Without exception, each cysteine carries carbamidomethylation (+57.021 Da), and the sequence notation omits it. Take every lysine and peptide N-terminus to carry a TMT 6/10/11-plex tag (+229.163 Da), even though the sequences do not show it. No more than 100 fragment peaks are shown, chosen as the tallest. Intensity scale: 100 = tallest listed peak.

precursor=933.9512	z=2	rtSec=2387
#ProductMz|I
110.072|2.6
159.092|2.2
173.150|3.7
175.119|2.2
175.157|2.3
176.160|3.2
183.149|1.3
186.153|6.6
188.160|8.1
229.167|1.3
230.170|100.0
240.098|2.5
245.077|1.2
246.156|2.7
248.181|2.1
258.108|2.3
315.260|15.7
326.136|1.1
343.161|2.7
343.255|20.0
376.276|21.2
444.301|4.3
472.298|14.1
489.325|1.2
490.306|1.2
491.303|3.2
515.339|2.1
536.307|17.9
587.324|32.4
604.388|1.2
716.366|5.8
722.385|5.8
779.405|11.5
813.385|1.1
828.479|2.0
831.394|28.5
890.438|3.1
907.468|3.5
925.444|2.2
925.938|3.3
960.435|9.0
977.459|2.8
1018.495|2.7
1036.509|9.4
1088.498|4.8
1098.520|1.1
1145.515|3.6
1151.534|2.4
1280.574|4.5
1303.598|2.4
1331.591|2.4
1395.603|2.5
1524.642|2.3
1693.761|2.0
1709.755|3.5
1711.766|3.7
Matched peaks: 159.092 imm(W); 230.170 cleaved tag; 240.098 int(EQ-H2O); 245.077 int(ED); 258.108 int(EQ); 315.260 a1; 343.255 b1; 376.276 y1; 444.301 a2; 472.298 b2; 536.307 y2; 587.324 b3; 716.366 b4; 722.385 y3; 779.405 y4; 813.385 b5-H2O; 831.394 b5; 890.438 y5-NH3; 907.468 y5; 925.444 parent-NH3^2; 925.938 parent-NH3^2 iso1; 960.435 b6; 1018.495 y6-H2O; 1036.509 y6; 1088.498 b7; 1145.515 b8; 1151.534 y7; 1280.574 y8; 1303.598 a9; 1331.591 b9; 1395.603 y9; 1524.642 y10
Likeliest peptide: IEDEDEQGWCK
Confidence: secure
Modified residues: only the fixed ones | Monoisotopic mass: 1865.8871 Da | Cleavages seen: 10 of 10 | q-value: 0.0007 | Protein match: Protein kinase C and casein kinase substrate in neurons protein 2 (Pacsin2, Q9WVE8) | Taxon: Mus musculus | Observed mass: 1865.888 Da | Stretches of unproven order: none

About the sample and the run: The origin of the sample is Mus musculus. Digest: trypsin. Peptides were fragmented with HCD and the spectra were recorded on Q Exactive.